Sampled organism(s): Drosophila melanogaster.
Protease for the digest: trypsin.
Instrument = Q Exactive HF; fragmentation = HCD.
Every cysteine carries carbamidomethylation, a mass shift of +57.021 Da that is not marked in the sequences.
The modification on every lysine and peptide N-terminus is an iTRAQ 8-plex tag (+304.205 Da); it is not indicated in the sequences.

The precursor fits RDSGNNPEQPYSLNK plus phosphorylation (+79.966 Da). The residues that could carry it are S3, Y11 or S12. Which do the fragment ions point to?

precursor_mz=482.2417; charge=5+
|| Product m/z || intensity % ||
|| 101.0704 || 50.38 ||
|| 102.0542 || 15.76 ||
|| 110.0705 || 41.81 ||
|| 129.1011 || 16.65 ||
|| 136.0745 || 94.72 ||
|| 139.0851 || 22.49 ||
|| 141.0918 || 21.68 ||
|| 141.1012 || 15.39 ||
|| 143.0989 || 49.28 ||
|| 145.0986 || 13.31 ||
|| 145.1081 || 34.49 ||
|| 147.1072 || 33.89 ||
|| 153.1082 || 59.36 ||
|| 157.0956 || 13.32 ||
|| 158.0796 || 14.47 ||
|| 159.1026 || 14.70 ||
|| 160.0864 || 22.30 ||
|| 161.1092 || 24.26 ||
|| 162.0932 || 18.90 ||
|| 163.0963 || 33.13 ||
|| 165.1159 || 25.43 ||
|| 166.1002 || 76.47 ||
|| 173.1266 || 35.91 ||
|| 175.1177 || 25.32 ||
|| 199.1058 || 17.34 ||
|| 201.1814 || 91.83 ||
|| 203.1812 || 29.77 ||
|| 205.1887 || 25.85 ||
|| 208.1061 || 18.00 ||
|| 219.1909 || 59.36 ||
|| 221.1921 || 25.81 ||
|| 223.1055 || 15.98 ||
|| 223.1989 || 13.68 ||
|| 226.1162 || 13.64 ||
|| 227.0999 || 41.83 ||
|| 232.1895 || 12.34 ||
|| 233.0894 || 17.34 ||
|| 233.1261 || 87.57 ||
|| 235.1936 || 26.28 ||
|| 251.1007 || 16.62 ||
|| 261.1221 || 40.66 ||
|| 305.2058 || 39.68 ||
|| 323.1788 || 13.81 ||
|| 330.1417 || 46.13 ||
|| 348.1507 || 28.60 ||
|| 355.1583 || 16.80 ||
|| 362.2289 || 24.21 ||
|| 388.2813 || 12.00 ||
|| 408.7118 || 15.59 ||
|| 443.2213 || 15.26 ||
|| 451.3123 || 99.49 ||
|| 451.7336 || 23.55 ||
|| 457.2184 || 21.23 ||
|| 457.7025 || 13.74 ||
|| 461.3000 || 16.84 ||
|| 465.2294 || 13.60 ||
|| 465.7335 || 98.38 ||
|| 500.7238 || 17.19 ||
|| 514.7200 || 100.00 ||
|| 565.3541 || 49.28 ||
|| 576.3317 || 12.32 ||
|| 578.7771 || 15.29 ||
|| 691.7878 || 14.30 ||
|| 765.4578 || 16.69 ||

Ion evidence (b5²⁺ at 457.7025, b6²⁺ at 514.7200 and b9²⁺ at 691.7878) fits S3, not Y11. Take b5²⁺ at 457.7025, b6²⁺ at 514.7200 and b9²⁺ at 691.7878: this evidence fits S3 and not S12. Result: site S3, RDS(+79.97)GNNPEQPYSLNK.

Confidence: secure
Assigned peaks:
b6²⁺: 514.72
y1: 451.31
b6-H3PO4²⁺: 465.73
imm. Y: 136.07
imm. Q: 101.07
y2: 565.35
internal PYS-H2O: 330.14
cleaved tag: 305.21
internal PYS: 348.15
internal PEQ: 355.16
imm. E: 102.05
b5-H3PO4²⁺: 408.71
b8-H3PO4²⁺: 578.78
b9²⁺: 691.79
b3-H3PO4²⁺: 323.18
b5²⁺: 457.70
b2: 576.33